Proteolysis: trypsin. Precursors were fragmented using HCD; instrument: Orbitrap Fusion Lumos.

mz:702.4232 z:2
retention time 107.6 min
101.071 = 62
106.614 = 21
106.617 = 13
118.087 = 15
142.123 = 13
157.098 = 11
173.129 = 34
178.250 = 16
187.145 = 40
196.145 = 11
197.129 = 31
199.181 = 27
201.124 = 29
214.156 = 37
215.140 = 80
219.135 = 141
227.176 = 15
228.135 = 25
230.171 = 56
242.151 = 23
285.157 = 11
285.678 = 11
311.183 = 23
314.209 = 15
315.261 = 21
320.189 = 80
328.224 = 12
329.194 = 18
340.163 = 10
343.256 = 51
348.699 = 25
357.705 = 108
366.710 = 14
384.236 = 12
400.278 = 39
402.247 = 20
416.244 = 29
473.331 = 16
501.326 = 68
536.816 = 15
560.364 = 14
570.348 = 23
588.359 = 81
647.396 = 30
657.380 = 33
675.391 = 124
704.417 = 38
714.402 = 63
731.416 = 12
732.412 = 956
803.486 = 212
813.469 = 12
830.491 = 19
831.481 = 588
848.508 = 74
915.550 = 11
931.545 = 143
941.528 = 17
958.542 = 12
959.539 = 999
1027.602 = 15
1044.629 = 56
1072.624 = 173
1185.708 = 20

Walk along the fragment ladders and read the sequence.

Given a precursor m/z of 702.4232 and a charge of 2+, the neutral mass equals 1402.832 Da.

Reading the b ions from the N-terminus, with a proton (1.007) as the start:
b1 343.256: +342.249 = L/I with the terminal +229.16
b2 400.278: +57.022 = G
b3 501.326: +101.048 = T
b4 588.359: +87.033 = S
b5 675.391: +87.032 = S
b6 732.412: +57.021 = G
b7 831.481: +99.069 = V
b8 959.539: +128.058 = Q
b9 1072.624: +113.085 = L/I
b10 1185.708: +113.084 = L/I
MH+ less water exceeds the last b ion by 200.12, corresponding to a gap, perhaps L/I + S, or T + V

Reading, N- to C-terminus: [TMT6plex]-LGTSSGVQLL[gap 200.12] (unresolved stretches are given as masses). Mass does not tell L from I, so L stands for either.

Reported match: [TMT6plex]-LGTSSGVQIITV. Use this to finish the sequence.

200.12 = TV (calculated 200.116)
The peptide's calculated mass is 1402.823 Da.

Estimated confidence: 99%
Fragment matches:
b8: 959.539
b6: 732.412
b7: 831.481
a7: 803.486
b9: 1072.624
a8: 931.545
y2: 219.135
b5: 675.391
b4: 588.359
internal IT: 215.140
b3: 501.326
b6-18: 714.402
immonium Q: 101.071
cleaved tag: 230.171
a9: 1044.629
b1: 343.256
internal IT-28: 187.145
b2: 400.278
a6: 704.417
internal QI-28: 214.156
b5-18: 657.380
internal IT-18: 197.129
a5: 647.396
y2-18: 201.124
internal II-28: 199.181
internal VQ: 228.135
internal QI: 242.151
b4-18: 570.348
a1: 315.261
b10: 1185.708
b8-18: 941.528
a3: 473.331
y3-18: 314.209
y1: 118.087
internal II: 227.176
a4: 560.364
b7-18: 813.469
internal IIT: 328.224
internal GVQ: 285.157
internal GV: 157.098